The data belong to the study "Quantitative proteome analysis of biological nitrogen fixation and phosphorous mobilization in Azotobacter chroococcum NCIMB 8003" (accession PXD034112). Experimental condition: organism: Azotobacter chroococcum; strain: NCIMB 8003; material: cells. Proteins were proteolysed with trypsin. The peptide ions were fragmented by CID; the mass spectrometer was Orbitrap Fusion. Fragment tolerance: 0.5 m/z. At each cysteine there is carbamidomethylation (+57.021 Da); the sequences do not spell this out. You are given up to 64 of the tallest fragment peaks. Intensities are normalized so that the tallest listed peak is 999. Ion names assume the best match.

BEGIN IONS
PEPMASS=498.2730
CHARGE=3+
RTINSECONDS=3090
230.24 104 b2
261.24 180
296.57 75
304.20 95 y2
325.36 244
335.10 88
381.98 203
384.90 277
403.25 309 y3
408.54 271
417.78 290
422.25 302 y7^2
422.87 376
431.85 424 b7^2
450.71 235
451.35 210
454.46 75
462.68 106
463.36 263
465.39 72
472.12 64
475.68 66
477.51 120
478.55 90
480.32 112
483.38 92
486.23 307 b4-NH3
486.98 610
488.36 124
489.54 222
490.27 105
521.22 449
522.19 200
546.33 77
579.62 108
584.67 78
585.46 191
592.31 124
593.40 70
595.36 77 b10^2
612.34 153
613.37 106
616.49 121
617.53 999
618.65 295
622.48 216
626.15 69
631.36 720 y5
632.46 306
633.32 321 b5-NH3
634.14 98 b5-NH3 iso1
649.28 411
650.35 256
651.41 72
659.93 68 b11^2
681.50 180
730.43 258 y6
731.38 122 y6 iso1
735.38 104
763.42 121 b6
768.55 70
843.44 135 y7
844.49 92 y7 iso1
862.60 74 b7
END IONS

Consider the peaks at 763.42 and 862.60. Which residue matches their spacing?
Spacing 99.18 -> valine (V), residue mass 99.07.

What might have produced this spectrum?
TKSWM[Oxidation]LVEVVER (prob. 98%)

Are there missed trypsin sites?
1, after K2.

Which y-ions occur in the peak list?
y2, y3, y5, y6 and y7.